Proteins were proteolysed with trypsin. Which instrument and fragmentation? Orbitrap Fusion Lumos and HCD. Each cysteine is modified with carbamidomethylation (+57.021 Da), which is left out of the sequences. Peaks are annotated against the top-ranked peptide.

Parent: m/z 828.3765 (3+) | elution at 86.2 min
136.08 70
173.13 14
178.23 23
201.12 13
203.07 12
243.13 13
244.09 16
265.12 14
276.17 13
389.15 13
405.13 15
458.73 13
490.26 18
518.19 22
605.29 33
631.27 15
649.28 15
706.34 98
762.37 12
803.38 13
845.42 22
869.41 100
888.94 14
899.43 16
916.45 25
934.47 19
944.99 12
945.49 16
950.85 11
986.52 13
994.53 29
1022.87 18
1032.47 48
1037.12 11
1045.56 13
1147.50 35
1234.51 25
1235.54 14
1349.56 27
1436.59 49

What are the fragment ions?
276.17: y2
490.26: y4
605.29: y5
706.34: y6
869.41: y7
1032.47: y8
1147.50: y9
1234.51: y10
1349.56: y11
1436.59: y12
649.28: b5
762.37: b6
934.47: b8
389.15: b3-H2O
518.19: b4-H2O
631.27: b5-H2O
845.42: b7-H2O
916.45: b8-H2O
265.12: a2
173.13: int IS-CO
201.12: int IS
203.07: int SD
243.13: int EL
244.09: int NE
405.13: int SDSD
136.08: Y immonium

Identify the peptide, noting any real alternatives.
EYNELLTAISDSDYYTDDVTR, secure, 99%

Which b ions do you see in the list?
b5, b6 and b8.

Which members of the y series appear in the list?
y2, y4, y5, y6, y7, y8, y9, y10, y11 and y12.